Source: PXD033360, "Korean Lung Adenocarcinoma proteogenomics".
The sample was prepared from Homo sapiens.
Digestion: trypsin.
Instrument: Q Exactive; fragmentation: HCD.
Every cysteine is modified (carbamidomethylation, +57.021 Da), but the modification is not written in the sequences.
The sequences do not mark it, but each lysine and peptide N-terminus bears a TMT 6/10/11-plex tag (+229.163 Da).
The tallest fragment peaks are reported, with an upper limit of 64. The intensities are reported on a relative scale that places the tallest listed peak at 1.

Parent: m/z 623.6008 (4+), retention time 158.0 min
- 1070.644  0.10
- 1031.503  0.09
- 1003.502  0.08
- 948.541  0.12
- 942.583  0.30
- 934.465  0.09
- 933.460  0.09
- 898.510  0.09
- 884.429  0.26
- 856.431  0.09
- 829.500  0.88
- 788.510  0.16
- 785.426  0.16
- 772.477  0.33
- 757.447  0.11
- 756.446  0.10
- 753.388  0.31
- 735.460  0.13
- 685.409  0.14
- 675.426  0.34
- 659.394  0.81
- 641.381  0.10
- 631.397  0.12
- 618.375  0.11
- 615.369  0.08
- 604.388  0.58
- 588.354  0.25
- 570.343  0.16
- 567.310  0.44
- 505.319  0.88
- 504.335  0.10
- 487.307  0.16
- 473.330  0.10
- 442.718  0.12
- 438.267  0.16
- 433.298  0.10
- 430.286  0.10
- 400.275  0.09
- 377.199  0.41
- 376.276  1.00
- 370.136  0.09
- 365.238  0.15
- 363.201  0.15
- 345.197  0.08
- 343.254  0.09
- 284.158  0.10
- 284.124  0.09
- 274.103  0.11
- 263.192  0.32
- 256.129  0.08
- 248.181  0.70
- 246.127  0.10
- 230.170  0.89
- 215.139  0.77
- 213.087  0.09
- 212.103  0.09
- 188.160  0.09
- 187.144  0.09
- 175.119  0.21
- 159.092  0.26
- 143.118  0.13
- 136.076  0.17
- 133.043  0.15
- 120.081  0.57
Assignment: LGSTAIGIQTSEGVCLAVEK
ID confidence: 0.99
Mods: only the fixed ones; Formula: C102[13C]8H189N25[15N]2O35S; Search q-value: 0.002; Protein match: Proteasome subunit alpha type-5 (PSMA5, P28066); Position in protein: 33-52; Neutral mass: 2490.374 Da
Annotated peaks: 133.043 -> immonium C(cam); 230.170 -> tag ion; 274.103 -> internal SEG; 343.254 -> b1; 376.276 -> y1; 400.275 -> b2; 487.307 -> b3; 505.319 -> y2; 570.343 -> b4-H2O; 588.354 -> b4; 604.388 -> y3; 631.397 -> a5; 641.381 -> b5-H2O; 659.394 -> b5; 675.426 -> y4; 772.477 -> b6; 788.510 -> y5; 829.500 -> b7; 942.583 -> b8; 948.541 -> y6; 1070.644 -> b9